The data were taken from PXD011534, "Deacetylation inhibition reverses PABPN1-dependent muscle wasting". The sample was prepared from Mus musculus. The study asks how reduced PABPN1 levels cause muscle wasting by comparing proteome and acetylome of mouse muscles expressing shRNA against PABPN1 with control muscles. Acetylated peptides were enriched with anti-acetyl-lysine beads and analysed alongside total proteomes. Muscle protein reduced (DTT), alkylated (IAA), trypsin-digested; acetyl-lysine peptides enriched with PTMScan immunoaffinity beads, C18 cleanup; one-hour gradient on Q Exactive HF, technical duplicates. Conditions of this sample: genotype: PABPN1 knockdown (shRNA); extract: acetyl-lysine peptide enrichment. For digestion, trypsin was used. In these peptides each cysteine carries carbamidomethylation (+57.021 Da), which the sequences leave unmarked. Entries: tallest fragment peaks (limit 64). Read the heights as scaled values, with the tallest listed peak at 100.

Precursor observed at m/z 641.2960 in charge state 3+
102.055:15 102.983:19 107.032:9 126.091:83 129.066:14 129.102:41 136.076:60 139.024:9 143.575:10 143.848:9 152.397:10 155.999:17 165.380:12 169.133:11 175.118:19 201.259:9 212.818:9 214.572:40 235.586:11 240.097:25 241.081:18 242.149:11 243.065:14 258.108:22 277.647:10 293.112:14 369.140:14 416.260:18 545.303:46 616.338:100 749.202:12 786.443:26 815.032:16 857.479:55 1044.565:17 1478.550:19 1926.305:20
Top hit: EQYEEEQEAK(ac)AELQR
Match confidence: 0.99
Mods: acetylation on K10
Calculated monoisotopic mass: 1920.8701 Da
Precursor mass error: -2.1 ppm
Backbone bonds with an ion: 7 of 14
Order taken from the database: E1-Q2, Y3-E8, L13-Q14
Peak labels: 616.338 -> y5, 126.091 -> Imm-K(ac)-NH3, 136.076 -> Imm-Y, 857.479 -> y7, 545.303 -> y4, 786.443 -> y6, 240.097 -> b2-H2O, 258.108 -> b2, 175.118 -> y1, 416.260 -> y3, 241.081 -> b2-NH3, 102.055 -> a1, 293.112 -> int. YE, 242.149 -> int. AK(ac)